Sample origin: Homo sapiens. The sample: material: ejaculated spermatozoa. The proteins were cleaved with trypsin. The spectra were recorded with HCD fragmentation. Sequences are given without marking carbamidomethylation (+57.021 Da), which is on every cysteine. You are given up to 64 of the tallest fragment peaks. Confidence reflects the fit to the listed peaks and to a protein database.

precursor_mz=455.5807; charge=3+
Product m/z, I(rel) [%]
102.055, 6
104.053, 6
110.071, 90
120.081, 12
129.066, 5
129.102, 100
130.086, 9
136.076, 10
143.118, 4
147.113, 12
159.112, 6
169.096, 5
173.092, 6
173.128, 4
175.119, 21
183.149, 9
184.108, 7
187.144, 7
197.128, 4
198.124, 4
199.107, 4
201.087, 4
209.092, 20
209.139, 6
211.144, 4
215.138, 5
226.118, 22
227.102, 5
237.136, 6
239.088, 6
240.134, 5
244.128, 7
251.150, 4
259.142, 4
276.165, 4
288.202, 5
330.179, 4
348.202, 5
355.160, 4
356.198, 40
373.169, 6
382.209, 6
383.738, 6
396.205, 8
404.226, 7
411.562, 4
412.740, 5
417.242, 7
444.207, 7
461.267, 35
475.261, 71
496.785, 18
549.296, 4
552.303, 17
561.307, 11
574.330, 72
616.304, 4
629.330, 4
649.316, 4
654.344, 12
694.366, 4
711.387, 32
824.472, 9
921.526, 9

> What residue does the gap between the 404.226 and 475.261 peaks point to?
Subtraction gives 71.035, which matches the residue mass of alanine (A) (71.037).

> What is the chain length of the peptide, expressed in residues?
It has 12 residues.

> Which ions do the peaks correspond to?
102.055: immonium E; 110.071: immonium H; 169.096: AP internal; 173.092: EA-CO internal; 175.119: y1; 183.149: PL-CO internal; 201.087: EA internal; 209.139: HV-CO internal; 211.144: PL internal; 226.118: b2-H2O; 227.102: b2-NH3; 237.136: HV internal; 244.128: b2; 251.150: LH internal; 259.142: y2-NH3; 276.165: y2; 348.202: PLH internal; 355.160: b3-H2O; 356.198: y6²⁺; 373.169: b3; 396.205: b7²⁺; 404.226: y3; 412.740: y7²⁺; 444.207: b4; 461.267: y8²⁺; 475.261: y4; 496.785: y9²⁺; 552.303: y10-H2O²⁺; 561.307: y10²⁺; 574.330: y5; 654.344: b6; 694.366: y6-NH3; 711.387: y6; 824.472: y7; 921.526: y8

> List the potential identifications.
DKEAPLHVAQTR (99%)

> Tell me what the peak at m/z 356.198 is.
m/z 356.198 is labelled y6²⁺, which refers to the last 6 residues (HVAQTR), charge 2+.

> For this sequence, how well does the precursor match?
Theoretical m/z 455.5809; mass error -0.4 ppm.